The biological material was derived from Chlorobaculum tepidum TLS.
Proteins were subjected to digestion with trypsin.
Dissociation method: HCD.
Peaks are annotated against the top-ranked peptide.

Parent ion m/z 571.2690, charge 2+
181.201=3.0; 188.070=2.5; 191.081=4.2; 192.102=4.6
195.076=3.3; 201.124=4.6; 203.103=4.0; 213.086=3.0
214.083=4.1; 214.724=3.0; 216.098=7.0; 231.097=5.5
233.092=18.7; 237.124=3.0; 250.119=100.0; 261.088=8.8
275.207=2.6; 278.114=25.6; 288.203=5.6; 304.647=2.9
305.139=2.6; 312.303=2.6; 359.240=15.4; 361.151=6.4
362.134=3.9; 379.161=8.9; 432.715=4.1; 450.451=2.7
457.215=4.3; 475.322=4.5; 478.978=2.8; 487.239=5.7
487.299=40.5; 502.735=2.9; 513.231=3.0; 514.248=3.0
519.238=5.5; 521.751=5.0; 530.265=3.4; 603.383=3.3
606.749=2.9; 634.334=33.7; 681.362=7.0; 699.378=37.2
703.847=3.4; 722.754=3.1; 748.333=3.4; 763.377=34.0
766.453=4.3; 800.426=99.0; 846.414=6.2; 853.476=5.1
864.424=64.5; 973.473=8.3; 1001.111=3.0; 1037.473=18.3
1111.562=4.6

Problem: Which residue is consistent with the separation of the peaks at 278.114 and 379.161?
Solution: Observed difference: 101.047. Matching residue: threonine (T). Residue mass: 101.048.

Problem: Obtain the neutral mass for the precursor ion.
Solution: (m/z − 1.00728) × 2 = 1140.523 Da.

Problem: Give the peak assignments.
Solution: 288.203 y2 +LR, 359.240 y3 +A, 487.299 y5 +GA, 634.334 y6 +M[Oxidation], 763.377 y7 +E, 864.424 y8 +T, 432.715 y8++, 514.248 y9++ +Y, 278.114 b2 +NY, 379.161 b3 +T, 699.378 y7-CH4SO, 800.426 y8-CH4SO, 846.414 y8-H2O, 261.088 b2-NH3, 361.151 b3-H2O, 362.134 b3-NH3, 250.119 a2, 203.103 internal TE-CO, 213.086 internal TE-H2O, 231.097 internal TE

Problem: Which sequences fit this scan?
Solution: NYTEM[Oxidation]GAALR, probability 99%
Apparently also in the isolation window: VTSQNAEESYQSLKK [z=3] - 201.124 b2, 275.207 y2, 475.322 y4, 603.383 y5, 853.476 y7, 1111.562 y9